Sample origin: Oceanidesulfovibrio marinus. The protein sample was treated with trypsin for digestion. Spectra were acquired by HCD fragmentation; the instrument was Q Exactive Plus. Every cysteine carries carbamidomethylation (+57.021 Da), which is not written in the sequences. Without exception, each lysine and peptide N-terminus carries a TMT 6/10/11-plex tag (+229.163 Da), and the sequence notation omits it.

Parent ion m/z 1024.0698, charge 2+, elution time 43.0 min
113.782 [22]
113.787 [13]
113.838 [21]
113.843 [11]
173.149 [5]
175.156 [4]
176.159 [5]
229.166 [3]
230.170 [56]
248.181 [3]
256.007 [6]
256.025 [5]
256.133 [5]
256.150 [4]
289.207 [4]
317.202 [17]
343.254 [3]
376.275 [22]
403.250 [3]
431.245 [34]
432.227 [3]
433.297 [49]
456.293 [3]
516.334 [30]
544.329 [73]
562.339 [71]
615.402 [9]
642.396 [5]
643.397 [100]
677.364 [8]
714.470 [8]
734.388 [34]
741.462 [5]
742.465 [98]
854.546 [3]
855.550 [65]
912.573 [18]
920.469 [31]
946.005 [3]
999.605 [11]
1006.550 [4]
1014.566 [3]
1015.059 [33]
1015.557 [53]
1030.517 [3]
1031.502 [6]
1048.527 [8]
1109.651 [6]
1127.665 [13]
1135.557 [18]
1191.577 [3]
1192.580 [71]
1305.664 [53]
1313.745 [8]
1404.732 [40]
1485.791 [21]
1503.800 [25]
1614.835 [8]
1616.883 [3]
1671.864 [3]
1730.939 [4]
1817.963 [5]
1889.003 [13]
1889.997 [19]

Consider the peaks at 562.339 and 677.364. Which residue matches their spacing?
Peak-to-peak difference 115.025; matches aspartate (D), residue mass 115.027.

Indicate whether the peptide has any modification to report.
No modification to report.

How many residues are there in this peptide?
The peptide has 15 residues.

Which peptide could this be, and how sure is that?
SNIVVLGSQWGDEGK
Certainty: near certain

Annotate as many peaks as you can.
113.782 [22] none
113.787 [13] none
113.838 [21] none
113.843 [11] none
173.149 [5] none
175.156 [4] none
176.159 [5] none
229.166 [3] none
230.170 [56] whole tag
248.181 [3] none
256.007 [6] none
256.025 [5] none
256.133 [5] none
256.150 [4] none
289.207 [4] a1
317.202 [17] b1
343.254 [3] none
376.275 [22] y1
403.250 [3] a2
431.245 [34] b2
432.227 [3] none
433.297 [49] y2
456.293 [3] none
516.334 [30] a3
544.329 [73] b3
562.339 [71] y3
615.402 [9] a4
642.396 [5] none
643.397 [100] b4
677.364 [8] y4
714.470 [8] a5
734.388 [34] y5
741.462 [5] none
742.465 [98] b5
854.546 [3] none
855.550 [65] b6
912.573 [18] b7
920.469 [31] y6
946.005 [3] none
999.605 [11] b8
1006.550 [4] none
1014.566 [3] none
1015.059 [33] prec-H2O++
1015.557 [53] prec-NH3++
1030.517 [3] y7-H2O
1031.502 [6] y7-NH3
1048.527 [8] y7
1109.651 [6] b9-H2O
1127.665 [13] b9
1135.557 [18] y8
1191.577 [3] none
1192.580 [71] y9
1305.664 [53] y10
1313.745 [8] b10
1404.732 [40] y11
1485.791 [21] b12
1503.800 [25] y12
1614.835 [8] b13
1616.883 [3] y13
1671.864 [3] b14
1730.939 [4] y14
1817.963 [5] none
1889.003 [13] none
1889.997 [19] none